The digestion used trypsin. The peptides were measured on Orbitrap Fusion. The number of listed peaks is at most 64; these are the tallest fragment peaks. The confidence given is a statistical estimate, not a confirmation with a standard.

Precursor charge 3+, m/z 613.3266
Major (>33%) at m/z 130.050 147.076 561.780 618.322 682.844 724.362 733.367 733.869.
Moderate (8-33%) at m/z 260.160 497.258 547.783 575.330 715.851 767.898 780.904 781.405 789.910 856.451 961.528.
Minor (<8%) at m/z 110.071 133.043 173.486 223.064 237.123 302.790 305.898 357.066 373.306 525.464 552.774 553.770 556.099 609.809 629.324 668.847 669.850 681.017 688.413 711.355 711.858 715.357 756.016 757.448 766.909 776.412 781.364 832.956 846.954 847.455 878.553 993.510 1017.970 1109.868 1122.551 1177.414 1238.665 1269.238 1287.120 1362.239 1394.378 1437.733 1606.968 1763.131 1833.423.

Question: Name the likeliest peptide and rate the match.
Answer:
#1 RIETEINHELETLIQ (0.99)

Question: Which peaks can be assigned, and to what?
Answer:
ion	m/z
b12-18^2	724.362
y1	147.076
b12^2 13C	733.869
b9^2	561.780
y1-17	130.050
b12^2	733.367
b11^2	682.844
b10^2	618.322
b13-18^2 13C	781.405
b13^2	789.910
b13-18^2	780.904
y2	260.160
b8^2	497.258
b7	856.451
b9	1122.551
y12-17^2	711.858
Imm-H	110.071
b8	993.510
y11^2	669.850
b5	629.324
b10-17^2	609.809
b9-18^2	552.774

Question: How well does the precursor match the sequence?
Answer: The error is -0.1 ppm, given a calculated m/z of 613.3267.

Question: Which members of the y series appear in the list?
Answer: y1, y2 and y11.